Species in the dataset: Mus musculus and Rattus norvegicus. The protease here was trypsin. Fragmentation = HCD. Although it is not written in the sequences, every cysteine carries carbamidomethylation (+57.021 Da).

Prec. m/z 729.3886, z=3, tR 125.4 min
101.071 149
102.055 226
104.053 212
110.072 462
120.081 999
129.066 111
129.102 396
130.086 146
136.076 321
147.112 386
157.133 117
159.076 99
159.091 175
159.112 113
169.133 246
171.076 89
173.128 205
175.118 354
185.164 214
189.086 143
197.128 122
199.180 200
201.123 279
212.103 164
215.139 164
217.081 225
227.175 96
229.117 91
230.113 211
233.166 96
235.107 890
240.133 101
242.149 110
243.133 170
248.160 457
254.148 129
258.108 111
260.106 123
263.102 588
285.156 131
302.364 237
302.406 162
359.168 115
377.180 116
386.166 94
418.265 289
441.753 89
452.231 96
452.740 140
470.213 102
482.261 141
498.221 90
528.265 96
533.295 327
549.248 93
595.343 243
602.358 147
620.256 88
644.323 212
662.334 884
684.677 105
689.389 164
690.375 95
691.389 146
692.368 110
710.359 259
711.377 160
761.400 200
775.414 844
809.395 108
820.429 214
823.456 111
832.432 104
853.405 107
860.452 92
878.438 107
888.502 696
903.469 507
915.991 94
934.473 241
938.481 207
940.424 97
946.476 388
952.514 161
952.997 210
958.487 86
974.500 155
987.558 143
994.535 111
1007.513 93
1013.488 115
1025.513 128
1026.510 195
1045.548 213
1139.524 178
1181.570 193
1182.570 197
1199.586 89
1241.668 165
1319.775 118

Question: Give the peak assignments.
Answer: 147.11 = y1 +K; 248.16 = y2 +T; 418.27 = y4 +GI; 533.30 = y5 +D; 662.33 = y6 +E; 775.41 = y7 +L; 888.50 = y8 +I; 692.37 = y19^3; 240.13 = b2 +(pyro)-QK; 482.26 = b4 +EL; 595.34 = b5 +L; 823.46 = b7 +DI; 938.48 = b8 +D; 1025.51 = b9 +S; 1199.59 = b11 +SS; 129.10 = y1-H2O; 130.09 = y1-NH3; 201.12 = y4-NH3^2; 644.32 = y6-H2O; 1007.51 = b9-H2O; 1181.57 = b11-H2O; 101.07 = Imm-Q; 102.06 = Imm-E; 1182.57 = b11-H2O iso1

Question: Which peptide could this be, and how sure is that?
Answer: (pyro)-QKELLDIDSSSVILEDGITK, 0.99